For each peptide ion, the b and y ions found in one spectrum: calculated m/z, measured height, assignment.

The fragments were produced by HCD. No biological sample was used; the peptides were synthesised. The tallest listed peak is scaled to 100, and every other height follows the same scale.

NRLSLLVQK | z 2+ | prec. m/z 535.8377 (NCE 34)
147.113 25 y1
271.151 4 b2
275.171 16 y2
349.221 4 b6++
374.240 9 y3
384.235 1 b3
398.756 1 b7++
471.267 4 b4
487.324 2 y4
584.352 42 b5
687.440 2 y6
697.436 100 b6
796.504 74 b7
800.524 2 y7
924.562 24 b8

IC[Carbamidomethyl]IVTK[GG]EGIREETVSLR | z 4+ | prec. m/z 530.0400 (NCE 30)
175.119 8 y1
274.122 53 b2
288.203 3 y2
375.235 23 y3
387.206 20 b3
415.234 2 b6++
474.303 8 y4
486.274 9 b4
495.272 9 y8++
510.946 7 y12+++
544.629 22 y13+++
551.814 8 y9++
575.351 9 y5
577.651 17 y14+++
580.325 96 y10++
587.322 4 b5
615.346 8 y15+++
644.846 100 y11++
668.690 21 y16+++
704.394 2 y6
765.915 26 y12++
816.439 72 y13++
822.425 2 b13++
829.460 2 b6
833.436 2 y7
865.973 59 y14++

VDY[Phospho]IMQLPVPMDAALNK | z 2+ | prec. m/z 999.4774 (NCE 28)
261.156 4 y2
374.240 2 y3
445.277 2 y4
458.132 38 b3
516.314 9 y5
571.216 27 b4
631.341 3 y6
702.257 11 b5
830.315 20 b6
859.434 49 y8
943.399 21 b7
958.503 3 y9
1055.555 100 y10
1168.639 27 y11
1296.698 9 y12
1427.739 9 y13
1540.823 2 y14

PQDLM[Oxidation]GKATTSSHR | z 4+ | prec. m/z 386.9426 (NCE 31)
156.593 25 y2++
175.119 60 y1
200.109 20 y3++
226.119 25 b2
243.625 17 y4++
294.148 9 y5++
312.178 56 y2
341.146 52 b3
344.672 8 y6++
380.191 8 y7++
399.210 100 y3
429.213 3 b8++
454.230 38 b4
472.749 22 y9++
479.737 4 b9++
486.242 96 y4
546.267 19 y10++
587.290 55 y5
601.265 9 b5
658.286 3 b6
660.322 3 y12++
688.337 37 y6
759.374 40 y7
944.491 3 y9

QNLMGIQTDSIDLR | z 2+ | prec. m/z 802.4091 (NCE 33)
175.119 15 y1
243.109 43 b2
288.203 100 y2
356.193 36 b3
403.230 11 y3
516.314 3 y4
603.346 35 y5
624.816 2 y11++
657.339 3 b6
718.373 14 y6
785.397 4 b7
819.421 32 y7
947.479 64 y8
1060.563 17 y9
1117.585 78 y10
1248.625 38 y11
1361.709 16 y12

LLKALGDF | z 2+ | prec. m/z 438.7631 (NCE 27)
166.086 74 y1
227.175 15 b2
281.113 12 y2
338.135 3 y3
355.270 3 b3
356.224 5 b7++
426.307 11 b4
451.219 5 y4
522.256 5 y5
539.392 9 b5
596.413 6 b6
650.351 100 y6
711.440 34 b7
763.435 56 y7

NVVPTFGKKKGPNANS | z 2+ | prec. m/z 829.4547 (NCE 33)
214.119 100 b2
220.093 2 y2
313.187 29 b3
500.780 2 y10++
502.226 2 y5
559.247 5 y6
574.315 8 y11++
624.838 6 y12++
673.365 58 y13++
687.342 14 y7
722.899 17 y14++
815.437 9 y8
943.532 3 y9
1000.553 12 y10
1147.622 7 y11
1248.670 4 y12
1345.722 56 y13
1444.791 3 y14

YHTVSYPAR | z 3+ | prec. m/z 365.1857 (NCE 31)
172.108 25 y3++
175.119 39 y1
246.156 25 y2
294.642 1 b5++
301.130 42 b2
343.209 100 y3
402.177 12 b3
501.246 3 b4
506.272 7 y4
588.278 8 b5
593.304 3 y5

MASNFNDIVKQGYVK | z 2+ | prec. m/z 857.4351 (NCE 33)
147.113 68 y1
203.085 75 b2
246.181 59 y2
290.117 30 b3
404.160 17 b4
409.245 16 y3
466.266 73 y4
551.228 29 b5
582.325 11 y10++
594.325 71 y5
655.859 32 y11++
712.880 21 y12++
722.420 100 y6
756.396 56 y13++
780.298 24 b7
784.382 5 b14++
791.915 32 y14++
821.488 87 y7
893.382 10 b8
934.572 51 y8
992.451 5 b9
1049.599 59 y9
1163.642 90 y10
1248.604 10 b11
1305.626 8 b12
1310.710 40 y11
1424.753 17 y12
1468.689 5 b13
1511.785 24 y13
1582.822 5 y14

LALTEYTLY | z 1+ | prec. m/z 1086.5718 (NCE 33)
182.081 8 y1
185.128 100 b2
295.165 52 y2
298.213 83 b3
396.213 8 y3
399.260 92 b4
528.303 86 b5
559.276 9 y4
691.366 52 b6
792.414 48 b7
905.498 14 b8

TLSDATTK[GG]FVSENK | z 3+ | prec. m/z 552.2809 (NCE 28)
147.113 8 y1
215.139 53 b2
261.156 26 y2
288.653 1 y5++
302.171 4 b3
390.198 10 y3
417.198 3 b4
477.230 79 y4
483.256 10 y7++
488.235 3 b5
533.780 12 y8++
540.272 2 b9++
576.299 44 y5
584.304 18 y9++
589.283 2 b6
619.822 19 y10++
677.336 9 y11++
690.330 3 b7
720.852 100 y12++
723.367 64 y6
777.394 8 y13++
932.468 2 b8
965.505 23 y7
1066.553 18 y8
1079.537 2 b9
1167.600 10 y9
1238.638 3 y10

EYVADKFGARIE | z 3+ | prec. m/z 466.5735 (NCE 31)
148.060 15 y1
261.145 2 y2
293.113 5 b2
410.737 33 y7++
417.246 9 y3
468.251 27 y8++
488.283 8 y4
503.769 100 y9++
545.304 67 y5
553.304 45 y10++
569.288 4 b10++
634.835 4 y11++
692.373 75 y6
706.341 26 b6
820.468 7 y7
935.495 6 y8
1006.532 3 y9

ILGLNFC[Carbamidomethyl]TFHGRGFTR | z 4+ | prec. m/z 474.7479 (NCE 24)
175.119 1 y1
227.175 19 b2
284.197 3 b3
347.193 3 y6++
415.723 3 y7++
462.556 4 y11+++
489.257 5 y8++
500.570 23 y12+++
511.324 1 b5
538.265 8 y13+++
539.781 17 y9++
557.272 100 y14+++
594.967 36 y15+++
619.796 27 y10++
693.330 26 y11++
750.352 42 y12++
806.894 3 y13++
835.404 4 y14++